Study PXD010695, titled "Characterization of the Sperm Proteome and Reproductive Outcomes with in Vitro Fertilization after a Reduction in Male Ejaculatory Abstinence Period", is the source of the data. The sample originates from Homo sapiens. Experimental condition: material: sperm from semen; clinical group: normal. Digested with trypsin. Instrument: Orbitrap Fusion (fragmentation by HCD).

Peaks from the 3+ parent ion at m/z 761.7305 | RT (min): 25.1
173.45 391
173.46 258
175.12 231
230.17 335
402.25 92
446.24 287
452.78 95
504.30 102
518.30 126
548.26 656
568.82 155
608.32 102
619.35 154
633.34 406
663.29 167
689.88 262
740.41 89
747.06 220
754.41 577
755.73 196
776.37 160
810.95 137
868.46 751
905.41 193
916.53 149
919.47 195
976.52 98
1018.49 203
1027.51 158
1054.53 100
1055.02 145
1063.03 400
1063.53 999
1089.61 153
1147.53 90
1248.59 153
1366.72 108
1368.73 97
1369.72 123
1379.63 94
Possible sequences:
#1 (tmt)-TDK(tmt)TMTELEIDMNQR, probability 0.99
PTMs: a TMT 6/10/11-plex tag on the N-terminus and a TMT 6/10/11-plex tag on K3
Elemental formula: C89[13C]8H165N23[15N]2O33S2
Calculated mass: 2282.1652 Da
Share of listed intensity explained: 59%
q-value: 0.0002
Measured neutral mass: 2282.170 Da
Marked peaks: 175.12 = y(1), 230.17 = intact tag, 402.25 = b(3)++, 446.24 = b(2), 452.78 = b(4)++, 518.30 = b(5)++, 548.26 = y(4), 568.82 = b(6)++, 633.34 = b(7)++, 663.29 = y(5), 689.88 = b(8)++, 754.41 = b(9)++, 755.73 = precursor-H2O+++, 776.37 = y(6), 810.95 = b(10)++, 868.46 = b(11)++, 905.41 = y(7), 919.47 = y(13)++, 1018.49 = y(8), 1147.53 = y(9), 1248.59 = y(10), 1379.63 = y(11)